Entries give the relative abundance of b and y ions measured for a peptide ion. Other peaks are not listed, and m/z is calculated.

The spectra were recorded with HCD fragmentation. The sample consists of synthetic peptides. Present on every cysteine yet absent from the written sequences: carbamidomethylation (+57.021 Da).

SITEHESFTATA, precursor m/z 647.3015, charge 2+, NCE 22
191.103 86 y2
201.123 6 b2
262.140 17 y3
363.187 7 y4
516.735 10 b9^2+
552.254 27 b10^2+
602.778 77 b11^2+
697.315 3 b6
784.347 9 b7
931.416 22 b8
1032.463 33 b9
1093.480 13 y10
1103.500 100 b10

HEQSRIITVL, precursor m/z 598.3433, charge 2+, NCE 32
132.102 15 y1
231.170 10 y2
267.109 58 b2
319.654 21 b5^2+
376.196 29 b6^2+
432.738 58 b7^2+
483.262 100 b8^2+
532.796 39 b9^2+
714.487 7 y6
751.385 11 b6
801.519 17 y7
864.469 26 b7
929.578 95 y8
965.516 21 b8
1058.620 100 y9
1064.585 8 b9

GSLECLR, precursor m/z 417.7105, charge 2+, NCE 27
145.061 11 b2
175.119 8 y1
258.145 2 b3
288.203 7 y2
289.142 1 y4^2+
345.684 19 y5^2+
387.187 1 b4
389.200 1 y6^2+
448.234 51 y3
577.276 100 y4
690.360 40 y5

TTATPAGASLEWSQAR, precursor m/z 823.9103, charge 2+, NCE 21
175.119 2 y1
203.103 7 b2
246.156 2 y2
274.140 7 b3
374.215 3 y3
375.187 52 b4
461.247 11 y4
543.277 7 b6
600.299 3 b7
636.820 100 y12^2+
647.326 10 y5
671.336 9 b8
687.344 26 y13^2+
722.863 14 y14^2+
758.368 3 b9
776.369 9 y6
871.452 3 b10
889.453 8 y7
976.485 20 y8
1000.495 4 b11
1047.522 8 y9
1104.543 17 y10
1175.580 5 y11
1186.574 2 b12
1272.633 86 y12
1373.681 3 y13
1444.718 2 y14

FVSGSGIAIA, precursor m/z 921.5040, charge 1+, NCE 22
444.282 2 y5
478.230 4 b5
535.251 9 b6
588.335 5 y7
648.335 50 b7
675.367 16 y8
719.372 88 b8
832.456 100 b9

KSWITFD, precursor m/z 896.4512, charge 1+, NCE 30
216.134 15 b2
281.113 17 y2
382.161 18 y3
402.214 48 b3
495.245 10 y4
515.298 100 b4
616.345 40 b5
681.324 7 y5
763.414 40 b6

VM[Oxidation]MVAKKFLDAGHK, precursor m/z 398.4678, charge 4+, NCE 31
142.589 5 y2^2+
147.113 99 y1
171.100 8 y3^2+
206.619 71 y4^2+
247.111 57 b2
264.132 5 y5^2+
284.172 38 y2
305.840 5 y8^3+
341.193 60 y3
372.217 10 y10^3+
378.152 60 b3
405.240 13 y11^3+
412.230 100 y4
448.920 18 y12^3+
458.256 26 y8^2+
497.932 27 y13^3+
522.303 23 y9^2+
527.257 95 y5
557.822 72 y10^2+
607.356 57 y11^2+
640.341 44 y6
672.876 17 y12^2+
787.410 56 y7
915.505 31 y8
1043.600 5 y9

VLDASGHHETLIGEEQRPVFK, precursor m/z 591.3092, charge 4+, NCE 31
147.113 17 y1
197.128 2 y3^2+
213.160 16 b2
294.181 7 y2
328.187 5 b3
387.735 5 y6^2+
399.224 3 b4
452.256 3 y7^2+
490.302 4 y4
516.777 2 y8^2+
545.288 7 y9^2+
561.634 2 y14^3+
601.830 5 y10^2+
607.320 6 y15^3+
626.327 5 y16^3+
655.338 12 y17^3+
658.372 2 y11^2+
679.017 23 y18^3+
717.359 100 y19^3+
730.362 1 b14^2+
755.054 33 y20^3+
773.417 7 y13^2+
774.462 4 y6
841.947 11 y14^2+
903.505 3 y7
910.476 3 y15^2+
938.987 2 y16^2+
982.503 2 y17^2+
985.490 2 b18^2+
1018.021 1 y18^2+
1032.547 2 y8
1075.535 1 y19^2+
1089.569 13 y9
1202.653 2 y10

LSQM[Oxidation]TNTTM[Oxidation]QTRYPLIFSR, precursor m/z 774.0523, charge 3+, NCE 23
175.119 2 y1
201.123 12 b2
329.182 12 b3
366.724 3 y6^2+
409.219 2 y3
448.255 1 y7^2+
476.217 23 b4
522.303 2 y4
526.306 7 y8^2+
576.830 6 y9^2+
577.265 5 b5
635.388 1 y5
640.859 7 y10^2+
691.308 5 b6
713.327 7 b12^2+
714.377 17 y11^2+
732.440 17 y6
764.901 44 y12^2+
792.356 2 b7
794.858 6 b13^2+
815.424 37 y13^2+
872.446 64 y14^2+
895.504 3 y7
922.970 100 y15^2+
956.469 2 b16^2+
996.487 94 y16^2+
1060.517 22 y17^2+
1104.033 15 y18^2+